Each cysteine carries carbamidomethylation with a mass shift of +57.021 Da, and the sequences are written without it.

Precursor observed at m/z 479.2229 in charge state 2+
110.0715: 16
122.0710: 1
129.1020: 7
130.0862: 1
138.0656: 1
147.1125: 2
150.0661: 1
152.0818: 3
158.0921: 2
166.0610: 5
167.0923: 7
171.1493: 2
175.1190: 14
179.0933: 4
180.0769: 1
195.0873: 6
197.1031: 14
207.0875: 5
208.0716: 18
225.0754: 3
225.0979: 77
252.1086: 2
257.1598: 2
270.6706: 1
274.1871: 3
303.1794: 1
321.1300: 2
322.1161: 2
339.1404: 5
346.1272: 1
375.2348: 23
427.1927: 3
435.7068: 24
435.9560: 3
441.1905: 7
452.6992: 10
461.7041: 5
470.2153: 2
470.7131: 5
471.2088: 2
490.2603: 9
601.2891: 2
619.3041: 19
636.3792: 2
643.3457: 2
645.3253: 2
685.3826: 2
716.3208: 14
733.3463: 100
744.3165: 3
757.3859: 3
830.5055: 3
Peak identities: 175.1190 y1 +R, 274.1871 y2 +V, 375.2348 y3 +T, 490.2603 y4 +D, 619.3041 y5 +E, 733.3463 y6 +N, 435.7068 y7++ +H, 225.0979 b2 +SH, 339.1404 b3 +N, 158.0921 y1-NH3, 257.1598 y2-NH3, 601.2891 y5-H2O, 716.3208 y6-NH3, 427.1927 y7-NH3++, 207.0875 b2-H2O, 321.1300 b3-H2O, 322.1161 b3-NH3, 197.1031 a2, 470.2153 p-H2O++, 470.7131 p-NH3++, 252.1086 internal-HN, 346.1272 internal-EDT, 110.0715 H immonium
What it could be:
1. SHNEDTVR	0.99
Modifications: none
Chemical formula: C37H60N14O16
Error: +0.1 ppm
Matched intensity: 76%
Cleavages seen: 7 of 7
Protein's organism: Homo sapiens
Measured neutral mass: 956.431 Da
Stretches of unproven order: none

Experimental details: The sample derives from Homo sapiens. Fragmentation | HCD.